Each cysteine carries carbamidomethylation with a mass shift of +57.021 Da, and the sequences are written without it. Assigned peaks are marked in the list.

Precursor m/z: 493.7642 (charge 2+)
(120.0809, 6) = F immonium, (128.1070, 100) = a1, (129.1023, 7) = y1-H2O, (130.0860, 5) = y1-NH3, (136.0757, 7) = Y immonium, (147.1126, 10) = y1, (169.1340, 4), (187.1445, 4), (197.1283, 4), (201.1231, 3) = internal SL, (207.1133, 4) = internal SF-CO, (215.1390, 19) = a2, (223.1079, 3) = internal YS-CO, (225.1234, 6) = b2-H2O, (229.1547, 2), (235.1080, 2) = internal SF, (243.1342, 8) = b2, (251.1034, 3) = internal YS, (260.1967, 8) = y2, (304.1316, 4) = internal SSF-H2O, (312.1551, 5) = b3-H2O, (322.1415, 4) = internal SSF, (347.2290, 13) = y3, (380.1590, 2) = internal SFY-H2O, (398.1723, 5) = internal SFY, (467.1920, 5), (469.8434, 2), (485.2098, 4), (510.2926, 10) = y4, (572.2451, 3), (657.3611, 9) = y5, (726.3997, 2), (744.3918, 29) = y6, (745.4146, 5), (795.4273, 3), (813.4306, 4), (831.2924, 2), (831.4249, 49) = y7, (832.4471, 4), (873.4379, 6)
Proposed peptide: (ac)-LSSFYSLK (0.99)
Molecular formula: C47H71N9O14
Precursor mass error: +1.8 ppm
Backbone bonds with an ion: 7 of 7
Source protein: Serpin B5 (SERPINB5, P36952)
Taxon: Homo sapiens
Measured neutral mass: 985.514 Da
Order not fixed by the main ion series: none

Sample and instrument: Species: Homo sapiens. Digestion: trypsin. The experiment used HCD for fragmentation.